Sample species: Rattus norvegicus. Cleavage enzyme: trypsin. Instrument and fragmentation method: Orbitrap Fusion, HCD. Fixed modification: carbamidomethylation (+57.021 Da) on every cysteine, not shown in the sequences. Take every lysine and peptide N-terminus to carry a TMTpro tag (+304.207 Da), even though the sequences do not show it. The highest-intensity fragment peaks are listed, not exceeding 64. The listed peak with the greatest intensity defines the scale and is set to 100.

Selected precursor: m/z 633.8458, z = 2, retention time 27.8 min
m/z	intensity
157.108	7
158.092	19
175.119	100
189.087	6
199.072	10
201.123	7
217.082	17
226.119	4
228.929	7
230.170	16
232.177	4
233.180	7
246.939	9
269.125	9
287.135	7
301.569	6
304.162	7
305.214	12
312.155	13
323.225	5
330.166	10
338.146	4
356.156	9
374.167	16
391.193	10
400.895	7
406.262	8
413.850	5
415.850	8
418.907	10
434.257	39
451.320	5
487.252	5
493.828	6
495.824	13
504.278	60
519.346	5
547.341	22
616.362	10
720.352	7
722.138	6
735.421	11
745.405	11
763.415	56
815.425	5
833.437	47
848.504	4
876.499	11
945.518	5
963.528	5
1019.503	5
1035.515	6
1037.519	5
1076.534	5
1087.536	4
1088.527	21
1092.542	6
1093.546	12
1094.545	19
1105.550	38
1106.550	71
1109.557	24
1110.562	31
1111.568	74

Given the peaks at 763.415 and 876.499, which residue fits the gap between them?
The interval measures 113.084 and matches leucine or isoleucine (L/I), residue mass 113.084.

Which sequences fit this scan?
ELSEISER
P(correct): 0.98

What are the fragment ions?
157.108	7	y1-18
158.092	19	y1-17
175.119	100	y1
189.087	6	internal SE-28
199.072	10	internal SE-18
201.123	7	internal LS
217.082	17	internal SE
226.119	4	?
228.929	7	?
230.170	16	?
232.177	4	?
233.180	7	?
246.939	9	?
269.125	9	?
287.135	7	y2-17
301.569	6	?
304.162	7	y2
305.214	12	whole tag
312.155	13	internal LSE-18
323.225	5	?
330.166	10	internal LSE
338.146	4	?
356.156	9	?
374.167	16	y3-17
391.193	10	y3
400.895	7	?
406.262	8	a1
413.850	5	?
415.850	8	?
418.907	10	?
434.257	39	b1
451.320	5	?
487.252	5	y4-17
493.828	6	?
495.824	13	?
504.278	60	y4
519.346	5	a2
547.341	22	b2
616.362	10	b3-18
720.352	7	y6
722.138	6	?
735.421	11	a4
745.405	11	b4-18
763.415	56	b4
815.425	5	y7-18
833.437	47	y7
848.504	4	a5
876.499	11	b5
945.518	5	b6-18
963.528	5	b6
1019.503	5	?
1035.515	6	?
1037.519	5	?
1076.534	5	?
1087.536	4	?
1088.527	21	?
1092.542	6	?
1093.546	12	?
1094.545	19	?
1105.550	38	?
1106.550	71	?
1109.557	24	?
1110.562	31	?
1111.568	74	?